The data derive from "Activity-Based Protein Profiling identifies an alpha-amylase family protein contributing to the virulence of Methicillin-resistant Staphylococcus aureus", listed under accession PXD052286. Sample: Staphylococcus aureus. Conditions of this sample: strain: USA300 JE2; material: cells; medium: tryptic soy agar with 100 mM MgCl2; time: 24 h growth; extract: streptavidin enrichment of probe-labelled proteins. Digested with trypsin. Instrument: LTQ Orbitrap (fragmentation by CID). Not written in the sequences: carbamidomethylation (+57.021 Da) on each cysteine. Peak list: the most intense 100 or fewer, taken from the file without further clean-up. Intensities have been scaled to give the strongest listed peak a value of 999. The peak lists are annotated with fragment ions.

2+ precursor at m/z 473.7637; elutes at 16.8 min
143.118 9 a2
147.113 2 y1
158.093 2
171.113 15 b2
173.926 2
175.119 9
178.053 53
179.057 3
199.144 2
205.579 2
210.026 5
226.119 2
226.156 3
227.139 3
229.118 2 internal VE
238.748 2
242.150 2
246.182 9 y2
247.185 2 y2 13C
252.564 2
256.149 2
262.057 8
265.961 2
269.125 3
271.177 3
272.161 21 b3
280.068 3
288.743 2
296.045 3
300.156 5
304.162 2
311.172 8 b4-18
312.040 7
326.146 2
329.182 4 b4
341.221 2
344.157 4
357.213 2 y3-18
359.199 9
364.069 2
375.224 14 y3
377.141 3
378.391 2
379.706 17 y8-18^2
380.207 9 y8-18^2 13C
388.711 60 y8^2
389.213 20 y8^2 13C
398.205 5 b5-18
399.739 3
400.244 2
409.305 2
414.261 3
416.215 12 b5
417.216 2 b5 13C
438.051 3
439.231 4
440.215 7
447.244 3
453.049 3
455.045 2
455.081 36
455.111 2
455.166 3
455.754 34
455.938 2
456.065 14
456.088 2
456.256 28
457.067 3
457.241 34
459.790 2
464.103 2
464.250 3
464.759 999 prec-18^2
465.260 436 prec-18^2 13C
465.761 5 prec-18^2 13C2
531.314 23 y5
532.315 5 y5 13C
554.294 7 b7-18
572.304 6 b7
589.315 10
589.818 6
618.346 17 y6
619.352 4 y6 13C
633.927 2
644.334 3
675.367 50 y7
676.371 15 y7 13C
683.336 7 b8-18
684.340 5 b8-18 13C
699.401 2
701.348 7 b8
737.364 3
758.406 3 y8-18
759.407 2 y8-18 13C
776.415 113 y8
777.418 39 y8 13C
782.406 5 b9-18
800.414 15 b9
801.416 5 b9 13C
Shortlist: {"GLTGSGVEVK": "99%"}
Modifications: none
Chemical formula: C40H71N11O15
Monoisotopic mass: 945.5131 Da
Error: -0.3 ppm
Explained intensity: 84%
Backbone bonds with an ion: 7 of 9
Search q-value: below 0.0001
Protein: Carbamoyl phosphate synthase large chain (carB, P63739)
Residues: 924-933